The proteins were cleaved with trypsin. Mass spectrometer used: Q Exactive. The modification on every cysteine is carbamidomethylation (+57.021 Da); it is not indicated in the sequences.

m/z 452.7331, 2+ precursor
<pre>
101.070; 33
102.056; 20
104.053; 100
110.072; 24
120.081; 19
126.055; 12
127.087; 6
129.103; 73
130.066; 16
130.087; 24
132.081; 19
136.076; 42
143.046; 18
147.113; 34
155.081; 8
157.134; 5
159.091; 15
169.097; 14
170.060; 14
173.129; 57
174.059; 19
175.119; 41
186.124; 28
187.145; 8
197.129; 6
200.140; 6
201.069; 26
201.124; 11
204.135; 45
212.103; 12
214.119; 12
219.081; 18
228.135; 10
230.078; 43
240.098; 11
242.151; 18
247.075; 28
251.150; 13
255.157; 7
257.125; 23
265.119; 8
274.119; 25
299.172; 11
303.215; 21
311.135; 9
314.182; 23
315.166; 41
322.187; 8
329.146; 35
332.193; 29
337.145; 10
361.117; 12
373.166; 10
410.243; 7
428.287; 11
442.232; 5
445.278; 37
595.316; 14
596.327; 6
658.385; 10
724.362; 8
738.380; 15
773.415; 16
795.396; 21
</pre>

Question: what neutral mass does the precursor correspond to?
903.452 Da, obtained as 2 × (m/z − 1.00728).

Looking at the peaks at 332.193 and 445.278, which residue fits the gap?
Measured gap 113.085 versus residue mass 113.084: a match to leucine or isoleucine (L/I).

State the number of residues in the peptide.
A total of 8 residues.

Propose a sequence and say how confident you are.
MDNVLQGK (confident)

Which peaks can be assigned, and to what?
{"104.053": "imm M", "129.103": "y1-H2O", "204.135": "y2", "315.166": "y3-NH3", "445.278": "y4", "329.146": "DNV internal", "147.113": "y1", "101.070": "imm Q", "332.193": "y3", "247.075": "b2", "186.124": "y2-H2O", "130.087": "y1-NH3", "314.182": "y3-H2O", "219.081": "a2", "773.415": "y7", "361.117": "b3", "299.172": "LQG internal", "658.385": "y6", "442.232": "DNVL internal"}